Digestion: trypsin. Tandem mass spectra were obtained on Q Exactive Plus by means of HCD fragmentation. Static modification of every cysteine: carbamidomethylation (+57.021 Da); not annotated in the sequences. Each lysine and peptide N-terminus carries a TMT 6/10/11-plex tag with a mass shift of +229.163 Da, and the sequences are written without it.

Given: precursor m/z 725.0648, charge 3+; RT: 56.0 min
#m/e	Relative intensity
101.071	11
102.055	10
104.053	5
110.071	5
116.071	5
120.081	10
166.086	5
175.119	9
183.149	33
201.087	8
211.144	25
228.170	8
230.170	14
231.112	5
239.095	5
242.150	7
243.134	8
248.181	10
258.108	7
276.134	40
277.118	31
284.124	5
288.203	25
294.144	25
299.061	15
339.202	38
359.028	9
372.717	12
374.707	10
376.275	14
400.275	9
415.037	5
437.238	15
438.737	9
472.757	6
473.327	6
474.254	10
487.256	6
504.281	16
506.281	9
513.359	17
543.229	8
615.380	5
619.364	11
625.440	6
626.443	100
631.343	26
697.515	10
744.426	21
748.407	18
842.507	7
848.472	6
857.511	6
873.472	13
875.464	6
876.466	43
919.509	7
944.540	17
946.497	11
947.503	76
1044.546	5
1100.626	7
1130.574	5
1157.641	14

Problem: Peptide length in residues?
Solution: 19 residues long.

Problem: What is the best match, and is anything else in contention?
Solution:
1. AAAGMLEAEGVSLEVIDLR (confident)

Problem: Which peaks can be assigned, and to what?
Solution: 175.119 [y1], 288.203 [y2], 615.380 [y5], 372.717 [y6^2], 857.511 [y7], 944.540 [y8], 1100.626 [y10], 631.343 [b5], 744.426 [b6], 873.472 [b7], 1130.574 [b10], 102.055 [Imm-E], 104.053 [Imm-M], 230.170 [cleaved tag]

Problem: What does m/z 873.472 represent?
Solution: It is b7 at m/z 873.472: the first 7 residues (AAAGMLE), charge 1+.

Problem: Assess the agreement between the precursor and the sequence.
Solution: +2.9 ppm, based on a calculated m/z of 725.0627.